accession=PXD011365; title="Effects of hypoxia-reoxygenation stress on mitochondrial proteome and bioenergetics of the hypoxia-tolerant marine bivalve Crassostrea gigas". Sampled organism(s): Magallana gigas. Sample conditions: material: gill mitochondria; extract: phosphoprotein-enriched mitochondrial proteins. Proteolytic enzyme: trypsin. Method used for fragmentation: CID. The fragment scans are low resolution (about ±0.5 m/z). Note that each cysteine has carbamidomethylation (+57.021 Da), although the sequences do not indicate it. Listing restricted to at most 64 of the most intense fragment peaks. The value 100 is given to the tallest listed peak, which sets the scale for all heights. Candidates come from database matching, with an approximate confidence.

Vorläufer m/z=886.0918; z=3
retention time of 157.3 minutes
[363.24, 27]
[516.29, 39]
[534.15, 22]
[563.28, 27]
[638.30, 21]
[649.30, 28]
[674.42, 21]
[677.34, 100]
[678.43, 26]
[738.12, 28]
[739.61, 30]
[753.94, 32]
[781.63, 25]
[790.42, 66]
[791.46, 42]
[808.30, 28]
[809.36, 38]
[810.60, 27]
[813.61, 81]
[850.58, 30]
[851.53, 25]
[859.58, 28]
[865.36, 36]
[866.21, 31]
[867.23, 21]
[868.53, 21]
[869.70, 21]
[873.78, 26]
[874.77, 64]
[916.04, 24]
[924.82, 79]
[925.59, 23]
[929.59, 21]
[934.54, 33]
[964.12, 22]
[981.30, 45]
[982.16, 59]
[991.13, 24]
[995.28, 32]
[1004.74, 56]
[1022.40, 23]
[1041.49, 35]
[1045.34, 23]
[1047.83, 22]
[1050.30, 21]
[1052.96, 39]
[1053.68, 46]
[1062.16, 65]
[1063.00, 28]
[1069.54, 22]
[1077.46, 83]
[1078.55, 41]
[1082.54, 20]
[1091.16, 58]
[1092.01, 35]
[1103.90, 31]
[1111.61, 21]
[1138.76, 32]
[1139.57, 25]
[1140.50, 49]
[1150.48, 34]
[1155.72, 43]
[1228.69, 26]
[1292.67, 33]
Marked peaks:
m/z 363.24: y3
m/z 534.15: b5
m/z 563.28: y5
m/z 649.30: b6
m/z 677.34: y6
m/z 678.43: y6 13C
m/z 753.94: y13++
m/z 790.42: y7
m/z 791.46: y7 13C
m/z 809.36: b7
m/z 924.82: y16++ or b16-H2O++
m/z 1004.74: y17++
m/z 1047.83: b18++
m/z 1062.16: y18++
m/z 1077.46: y9
m/z 1078.55: y9 13C
m/z 1091.16: b19++
m/z 1111.61: y19++
m/z 1138.76: b20-H2O++
m/z 1150.48: b10
m/z 1228.69: y21++
m/z 1292.67: y11
Peptide: AEFSVDCPMLTLSQWTINSLTDK
Estimated probability: 99%
Modifications: only the fixed ones
Molecular formula: C116H182N28O39S2
Explained intensity: 42%
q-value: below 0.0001
Source protein: Sushi, von Willebrand factor type A, EGF and pentraxin domain-containing protein 1 (A0A8W8JQB4)
Residues whose order the peaks leave open: A1-E2, F3-S4, P8-L10, T11-L12, S13-Q14, W15-T16, T21-K23